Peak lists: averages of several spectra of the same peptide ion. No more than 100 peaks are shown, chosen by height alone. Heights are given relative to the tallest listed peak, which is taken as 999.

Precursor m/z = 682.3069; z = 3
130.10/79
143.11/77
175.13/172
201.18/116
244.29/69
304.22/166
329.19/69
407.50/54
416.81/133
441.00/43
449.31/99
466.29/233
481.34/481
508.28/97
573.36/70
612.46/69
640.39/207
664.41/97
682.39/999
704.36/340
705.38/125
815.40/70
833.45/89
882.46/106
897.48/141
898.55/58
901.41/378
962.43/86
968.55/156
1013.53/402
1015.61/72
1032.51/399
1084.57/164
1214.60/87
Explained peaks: 175.13 y1+ +R; 466.29 y3+ +YQ; 407.50 y6++ +MSE; 1013.53 y8+ +LS; 1084.57 y9+ +A; 304.22 b2+ +RM[Oxidation]; 201.18 b3++ +P; 704.36 b6+ +SSE; 416.81 b7++ +Q; 481.34 b8++ +E; 1032.51 b9+ +A; 573.36 b10++ +L; 449.31 y3-NH3+; 664.41 y5-H2O+; 882.46 y7-H2O+; 815.40 b7-NH3+; 1214.60 b11-H2O+; 705.38 b6+ isotope
Top hit: RM[Oxidation]PSSEQEALSMSEYQR (0.99)
Elemental formula: C82H133N25O32S2
Theoretical neutral mass: 2043.8990 Da
Backbone bonds with an ion: 10 of 16
Residues the ladder does not order: R1-M2, S4-E6, M12-E14, Y15-Q16

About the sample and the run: Organism: Zea mays. Tandem mass spectra were obtained by HCD. Fragment masses are of low resolution, good to about 0.5 m/z.